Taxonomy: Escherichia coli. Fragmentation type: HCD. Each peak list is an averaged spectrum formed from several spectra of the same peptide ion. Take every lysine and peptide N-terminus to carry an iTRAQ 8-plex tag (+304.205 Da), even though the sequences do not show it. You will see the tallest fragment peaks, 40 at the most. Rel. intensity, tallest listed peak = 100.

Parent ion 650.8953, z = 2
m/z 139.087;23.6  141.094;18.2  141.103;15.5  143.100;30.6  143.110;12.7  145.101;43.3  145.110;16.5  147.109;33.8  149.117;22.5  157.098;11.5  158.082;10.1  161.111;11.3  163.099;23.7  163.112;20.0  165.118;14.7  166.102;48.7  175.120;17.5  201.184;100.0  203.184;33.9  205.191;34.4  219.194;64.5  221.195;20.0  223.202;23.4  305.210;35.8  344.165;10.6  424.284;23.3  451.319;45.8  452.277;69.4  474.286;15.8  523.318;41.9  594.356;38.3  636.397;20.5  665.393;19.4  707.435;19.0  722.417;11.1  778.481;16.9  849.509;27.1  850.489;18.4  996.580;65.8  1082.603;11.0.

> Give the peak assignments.
y1 451.32 | y3 636.40 | y4 707.44 | y5 778.48 | y6 849.51 | b1 452.28 | b2 523.32 | b3 594.36 | b4 665.39 | b5 722.42 | a1 424.28 | cleaved tag 305.21

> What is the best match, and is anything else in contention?
FAAAGQK 0.99

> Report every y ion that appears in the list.
y1, y3, y4, y5 and y6.

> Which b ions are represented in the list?
b1, b2, b3, b4 and b5.